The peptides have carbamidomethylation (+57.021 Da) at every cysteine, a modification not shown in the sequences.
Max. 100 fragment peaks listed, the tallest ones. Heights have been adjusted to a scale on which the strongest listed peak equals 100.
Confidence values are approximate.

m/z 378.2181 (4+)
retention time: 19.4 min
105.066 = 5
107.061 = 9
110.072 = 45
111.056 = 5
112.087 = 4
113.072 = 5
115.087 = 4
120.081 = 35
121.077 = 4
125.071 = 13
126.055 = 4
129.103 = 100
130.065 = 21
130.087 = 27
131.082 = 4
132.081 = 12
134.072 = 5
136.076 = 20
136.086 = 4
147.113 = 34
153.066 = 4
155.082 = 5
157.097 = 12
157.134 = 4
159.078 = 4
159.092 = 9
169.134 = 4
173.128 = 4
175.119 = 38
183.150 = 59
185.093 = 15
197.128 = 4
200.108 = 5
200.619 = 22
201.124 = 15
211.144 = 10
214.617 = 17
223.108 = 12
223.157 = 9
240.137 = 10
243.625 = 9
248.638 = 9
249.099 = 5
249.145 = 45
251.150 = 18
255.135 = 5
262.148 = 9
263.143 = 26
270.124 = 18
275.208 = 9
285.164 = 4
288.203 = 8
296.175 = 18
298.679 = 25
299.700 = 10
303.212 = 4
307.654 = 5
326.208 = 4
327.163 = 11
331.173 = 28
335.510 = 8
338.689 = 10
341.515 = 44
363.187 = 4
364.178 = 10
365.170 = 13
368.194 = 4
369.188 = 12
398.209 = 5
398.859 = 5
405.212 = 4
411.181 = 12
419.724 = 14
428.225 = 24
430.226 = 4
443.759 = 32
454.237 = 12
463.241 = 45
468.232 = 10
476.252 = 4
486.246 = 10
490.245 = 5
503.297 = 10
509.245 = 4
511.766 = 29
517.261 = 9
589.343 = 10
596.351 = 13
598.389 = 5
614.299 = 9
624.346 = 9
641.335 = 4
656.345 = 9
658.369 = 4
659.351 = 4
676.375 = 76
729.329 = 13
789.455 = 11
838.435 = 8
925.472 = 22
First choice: SSRPPVPISNATKR
Certainty: 99%
Other possibilities: nothing close
Modified residues: none; Elemental formula: C64H112N22O20; Precursor mass error: +0.6 ppm; Explained intensity: 23%; Cleavages seen: 9 of 13; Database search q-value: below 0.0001; Precursor neutral mass: 1508.843 Da; Order taken from the database: S1-R3, N10-T12
Peak assignments: {"112.087": "imm(R-NH3)", "175.119": "y1", "214.617": "b4^2+", "263.143": "b5^2+", "296.175": "y8^3+", "303.212": "y2", "331.173": "b3", "338.689": "y6^2+", "428.225": "b4", "443.759": "y8^2+", "589.343": "y5", "596.351": "a6", "624.346": "b6", "658.369": "y6-H2O", "659.351": "y6-NH3", "676.375": "y6", "789.455": "y7"}

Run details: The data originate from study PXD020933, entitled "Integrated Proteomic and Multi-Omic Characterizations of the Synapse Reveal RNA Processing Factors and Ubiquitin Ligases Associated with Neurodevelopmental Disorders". Species listed for the study: Homo sapiens and Mus musculus. Sample conditions: strain: hiPSC-derived induced neurons; material: induced neurons; time: 3 weeks; extract: postsynaptic density fraction. The digest was prepared with trypsin. Fragmentation by HCD; spectra measured on Q Exactive.